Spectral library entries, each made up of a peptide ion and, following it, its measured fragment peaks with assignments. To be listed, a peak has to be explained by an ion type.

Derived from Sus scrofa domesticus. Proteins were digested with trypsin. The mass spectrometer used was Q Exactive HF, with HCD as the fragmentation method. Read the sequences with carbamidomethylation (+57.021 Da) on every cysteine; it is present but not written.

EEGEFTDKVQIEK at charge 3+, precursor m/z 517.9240
120.081: 85.1 "imm. F",
129.103: 79.3 "y1-H2O",
130.087: 30.9 "y1-NH3",
147.113: 56.5 "y1",
159.077: 25.3 "EG-CO internal",
169.061: 5.1 "EG-H2O internal",
187.072: 100.0 "EG internal",
214.156: 4.5 "QI-CO internal",
217.082: 5.9 "TD internal",
221.129: 22.0 "FT-CO internal",
228.134: 10.9 "VQ internal",
231.095: 29.6 "a2",
231.114: 8.9 "FT-H2O internal",
241.082: 67.0 "b2-H2O",
242.150: 5.6 "QI internal",
243.134: 4.2 "IE internal",
244.130: 13.5 "DK internal",
249.124: 19.7 "FT internal",
258.145: 40.1 "y2-H2O",
259.093: 6.3 "b2",
276.155: 35.4 "y2",
298.103: 18.6 "b3-H2O",
327.167: 5.5 "TDK-H2O internal",
334.139: 9.3 "GEF internal",
341.218: 4.3 "VQI internal",
345.178: 6.8 "TDK internal",
346.140: 5.7 "FTD-H2O internal",
353.183: 3.9 "QIE-H2O internal",
364.150: 5.0 "FTD internal",
364.223: 5.4 "y6-NH3²⁺",
371.194: 5.0 "QIE internal",
372.735: 22.0 "y6²⁺",
389.239: 22.2 "y3",
427.147: 11.8 "b4-H2O",
430.248: 26.2 "y7²⁺",
469.314: 4.1 "KVQI internal",
470.261: 4.9 "VQIE internal",
471.256: 4.9 "DKVQ internal",
471.764: 9.4 "y8-H2O²⁺",
480.772: 62.6 "y8²⁺",
492.249: 4.4 "FTDK internal",
499.288: 11.9 "y4-H2O",
500.275: 16.5 "y4-NH3",
545.302: 22.2 "y9-H2O²⁺",
554.306: 84.4 "y9²⁺",
598.359: 7.0 "y5-H2O",
609.821: 16.0 "y10-H2O²⁺",
616.367: 44.9 "y5",
618.827: 5.1 "y10²⁺",
638.333: 9.1 "y11-H2O²⁺",
647.338: 36.7 "y11²⁺",
703.351: 7.1 "y12-NH3²⁺",
744.464: 23.3 "y6",
859.488: 35.0 "y7",
960.536: 30.0 "y8",
1107.596: 8.2 "y9"
Estimated confidence: confident, 99%

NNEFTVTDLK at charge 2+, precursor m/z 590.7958
84.045: 8.1 "imm. E-H2O",
84.081: 24.9 "imm. K-NH3",
86.097: 35.1 "imm. L/I",
87.056: 58.2 "a1",
88.040: 51.2 "imm. D",
102.055: 17.5 "imm. E",
120.081: 53.1 "imm. F",
129.102: 39.7 "y1-H2O",
130.086: 22.8 "y1-NH3",
147.113: 55.6 "y1",
173.128: 13.7 "TV-CO internal",
183.113: 4.3 "TV-H2O internal",
201.099: 12.2 "a2",
201.123: 24.9 "TV internal",
212.067: 79.9 "b2-NH3",
216.097: 13.6 "NE-CO internal",
217.082: 5.4 "TD internal",
221.128: 4.1 "FT-CO internal",
226.082: 8.7 "NE-H2O internal",
229.093: 93.8 "b2",
231.114: 10.0 "FT-H2O internal",
242.187: 8.2 "y2-H2O",
244.092: 10.8 "NE internal",
249.124: 12.4 "FT internal",
260.197: 100.0 "y2",
277.118: 5.3 "EF internal",
298.140: 7.8 "VTD-H2O internal",
302.172: 5.7 "TVT internal",
316.153: 11.3 "VTD internal",
341.108: 41.6 "b3-NH3",
357.214: 3.7 "y3-H2O",
358.136: 42.4 "b3",
375.224: 25.7 "y3",
417.197: 13.4 "TVTD internal",
458.261: 5.2 "y4-H2O",
476.272: 73.0 "y4",
488.175: 4.4 "b4-NH3",
575.340: 34.1 "y5",
658.380: 4.0 "y6-H2O",
676.388: 78.4 "y6",
823.456: 60.5 "y7",
934.492: 9.2 "y8-H2O",
952.499: 25.2 "y8"
Estimated confidence: confident, 99%